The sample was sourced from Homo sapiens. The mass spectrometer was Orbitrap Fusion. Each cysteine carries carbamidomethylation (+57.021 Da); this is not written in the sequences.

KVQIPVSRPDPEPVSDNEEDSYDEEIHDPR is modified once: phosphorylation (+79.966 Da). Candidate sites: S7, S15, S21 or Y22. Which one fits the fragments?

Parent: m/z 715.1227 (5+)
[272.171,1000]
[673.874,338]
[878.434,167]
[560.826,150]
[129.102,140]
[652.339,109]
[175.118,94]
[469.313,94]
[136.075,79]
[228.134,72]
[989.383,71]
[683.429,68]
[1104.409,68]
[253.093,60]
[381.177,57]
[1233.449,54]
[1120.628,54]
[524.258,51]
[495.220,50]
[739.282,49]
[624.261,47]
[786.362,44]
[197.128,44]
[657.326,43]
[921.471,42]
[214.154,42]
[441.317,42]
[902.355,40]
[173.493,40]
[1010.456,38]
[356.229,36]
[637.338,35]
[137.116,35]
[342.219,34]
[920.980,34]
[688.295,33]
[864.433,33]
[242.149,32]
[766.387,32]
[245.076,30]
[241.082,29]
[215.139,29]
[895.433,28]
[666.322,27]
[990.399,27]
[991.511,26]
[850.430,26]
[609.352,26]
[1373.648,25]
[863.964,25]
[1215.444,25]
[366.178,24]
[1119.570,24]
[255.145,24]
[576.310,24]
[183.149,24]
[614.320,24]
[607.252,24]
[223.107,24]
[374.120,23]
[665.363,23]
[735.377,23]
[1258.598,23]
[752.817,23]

The modification must be on S15, not on S21, to fit y(11)++ at 688.295 and y(12)++ at 752.817. S15 fits y(11)++ at 688.295 and y(12)++ at 752.817; the alternative, Y22, fails to. The assignment to S15 agrees with b(10)++ at 560.826, b(11)++ at 609.352 and b(12)++ at 673.874, while the assignment to S7 does not. With the modification at S15, the peptide reads KVQIPVSRPDPEPVS[+79.9663]DNEEDSYDEEIHDPR.

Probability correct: 0.98
Peak labels:
175.118: y(1)
272.171: y(2)
524.258: y(4)
637.338: y(5)
766.387: y(6)
895.433: y(7)
1010.456: y(8)
688.295: y(11)++
752.817: y(12)++
356.229: b(3)
469.313: b(4)
560.826: b(10)++
609.352: b(11)++
673.874: b(12)++
255.145: y(2)-NH3
1104.409: y(18)-H2O++
665.363: b(12)-NH3++
863.964: b(16)-H3PO4++
920.980: b(17)-H3PO4++
441.317: a(4)
197.128: int. PV
214.154: int. QI-CO
228.134: int. VQ
242.149: int. QI
245.076: int. ED
253.093: int. HD
366.178: int. IHD
374.120: int. EED
495.220: int. EIHD
652.339: int. PVSRPD
136.075: imm. Y
921.471: b(17)-H3PO4++ M+1